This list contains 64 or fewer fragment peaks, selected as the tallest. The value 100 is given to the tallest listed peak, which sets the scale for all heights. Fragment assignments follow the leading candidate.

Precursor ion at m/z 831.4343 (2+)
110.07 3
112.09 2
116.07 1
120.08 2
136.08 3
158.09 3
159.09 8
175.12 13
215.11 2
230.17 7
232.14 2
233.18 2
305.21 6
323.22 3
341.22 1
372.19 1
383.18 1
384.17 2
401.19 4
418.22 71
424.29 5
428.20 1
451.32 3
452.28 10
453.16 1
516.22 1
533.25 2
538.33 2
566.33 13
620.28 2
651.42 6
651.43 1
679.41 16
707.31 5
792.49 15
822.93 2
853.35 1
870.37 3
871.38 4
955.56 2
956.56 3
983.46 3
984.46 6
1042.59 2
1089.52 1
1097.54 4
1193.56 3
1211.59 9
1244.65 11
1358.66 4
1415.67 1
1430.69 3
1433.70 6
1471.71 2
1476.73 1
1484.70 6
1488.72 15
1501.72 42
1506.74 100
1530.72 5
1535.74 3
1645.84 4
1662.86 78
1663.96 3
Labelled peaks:
175.12	y1
232.14	y2
418.22	y3
533.25	y4
620.28	y5
707.31	y6
870.37	y7
983.46	y8
452.28	b1
566.33	b2
679.41	b3
792.49	b4
955.56	b5
1042.59	b6
1244.65	b8
158.09	y1-NH3
215.11	y2-NH3
401.19	y3-NH3
516.22	y4-NH3
853.35	y7-NH3
1193.56	y10-NH3
424.29	a1
538.33	a2
651.42	a3
341.22	NIL internal
453.16	YSSD internal
112.09	R-NH3 immonium
120.08	F immonium
136.08	Y immonium
159.09	W immonium
305.21	tag ion
Candidates, best first:
#1 [TMTpro]-FNILYSSDWGR | 0.99
Formula: C71[13C]7H113N17[15N]2O21
Mass error: +0.4 ppm
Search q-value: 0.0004
Source protein: Cytochrome b-c1 complex subunit 1, mitochondrial (LOC103055348, A0A9F2MWI5)
Location: 364-374
Organism: Python bivittatus
Measured neutral mass: 1660.854 Da
Residues whose order the peaks leave open: none

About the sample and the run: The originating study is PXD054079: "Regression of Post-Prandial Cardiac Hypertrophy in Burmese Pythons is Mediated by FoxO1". Derived from Python bivittatus. Experimental condition: material: heart ventricle tissue; mixed: pooled feeding timepoints (TMT multiplex). For digestion, trypsin was used. Measurements were performed with Q Exactive HF-X as the instrument. Fragment peaks have been charge-reduced to 1+ wherever their charge could be determined.